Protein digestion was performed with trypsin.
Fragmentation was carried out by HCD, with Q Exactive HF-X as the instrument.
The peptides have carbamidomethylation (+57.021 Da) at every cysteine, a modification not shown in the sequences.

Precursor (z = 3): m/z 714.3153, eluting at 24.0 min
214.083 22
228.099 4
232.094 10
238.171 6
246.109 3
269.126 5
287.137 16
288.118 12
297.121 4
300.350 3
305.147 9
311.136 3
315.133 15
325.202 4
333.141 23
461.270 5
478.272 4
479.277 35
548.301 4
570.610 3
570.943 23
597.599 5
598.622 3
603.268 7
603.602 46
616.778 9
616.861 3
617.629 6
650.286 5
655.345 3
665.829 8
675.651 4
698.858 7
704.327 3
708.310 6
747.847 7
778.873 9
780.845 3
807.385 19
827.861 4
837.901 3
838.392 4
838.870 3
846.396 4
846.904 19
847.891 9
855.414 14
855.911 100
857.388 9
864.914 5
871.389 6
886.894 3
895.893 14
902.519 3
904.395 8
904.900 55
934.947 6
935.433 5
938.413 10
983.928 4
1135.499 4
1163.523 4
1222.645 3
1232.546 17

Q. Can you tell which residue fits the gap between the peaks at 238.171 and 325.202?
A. Observed 87.031, residue mass 87.032, matched to serine (S).

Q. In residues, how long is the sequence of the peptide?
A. It contains 21 residues.

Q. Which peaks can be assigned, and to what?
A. 238.171 (y2), 325.202 (y3), 479.277 (y5), 871.389 (y8), 704.327 (y13^2), 747.847 (y14^2), 827.861 (y15^2), 904.900 (y17^2), 983.928 (y19^2), 232.094 (b3), 333.141 (b4), 461.270 (y5-18), 548.301 (y6-98), 1222.645 (y12-98), 655.345 (y13-98^2), 698.858 (y14-98^2), 778.873 (y15-98^2), 807.385 (y16-98^2), 855.911 (y17-98^2), 895.893 (y17-18^2), 934.947 (y19-98^2), 214.083 (b3-18), 315.133 (b4-18), 305.147 (a4), 708.310 (p-18^3), 228.099 (int. SGT-18), 246.109 (int. SGT), 288.118 (int. GTE)

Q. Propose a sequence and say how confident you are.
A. SSGTPGCSSGTER[Label:13C(6)]PQS[Phospho]PGSSK[Label:2H(4)]
Est. probability: 98%

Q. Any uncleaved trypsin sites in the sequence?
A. No missed sites.

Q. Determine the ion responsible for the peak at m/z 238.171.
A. m/z 238.171 is y2: the last 2 residues (SK), charge 1+.